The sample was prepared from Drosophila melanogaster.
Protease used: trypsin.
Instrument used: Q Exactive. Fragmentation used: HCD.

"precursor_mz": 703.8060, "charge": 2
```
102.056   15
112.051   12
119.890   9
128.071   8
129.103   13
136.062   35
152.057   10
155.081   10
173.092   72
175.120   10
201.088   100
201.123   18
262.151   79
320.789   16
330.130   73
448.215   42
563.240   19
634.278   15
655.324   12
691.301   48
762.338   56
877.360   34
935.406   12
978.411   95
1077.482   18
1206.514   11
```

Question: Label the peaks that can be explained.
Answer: y1+ +R = 175.12, y2+ +S = 262.15, y4+ +AD = 448.22, y5+ +D = 563.24, y6+ +A = 634.28, y7+ +G = 691.30, y8+ +A = 762.34, y9+ +D = 877.36, y10+ +T = 978.41, y11+ +V = 1077.48, y12+ +E = 1206.51, b2+ +AE = 201.09, b3+ +E = 330.13, a2+ = 173.09, internal-VT = 201.12, immonium E = 102.06

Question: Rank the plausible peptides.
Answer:
#1 AEEVTDAGADADSR	99%

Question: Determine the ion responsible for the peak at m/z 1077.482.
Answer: Ion: y11+. m/z: 1077.482. Corresponds to the last 11 residues (VTDAGADADSR), charge 1+.

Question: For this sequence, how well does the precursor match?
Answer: The theoretical m/z is 703.8051, which gives an error of +1.2 ppm.

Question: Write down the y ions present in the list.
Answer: y1, y2, y4, y5, y6, y7, y8, y9, y10, y11 and y12.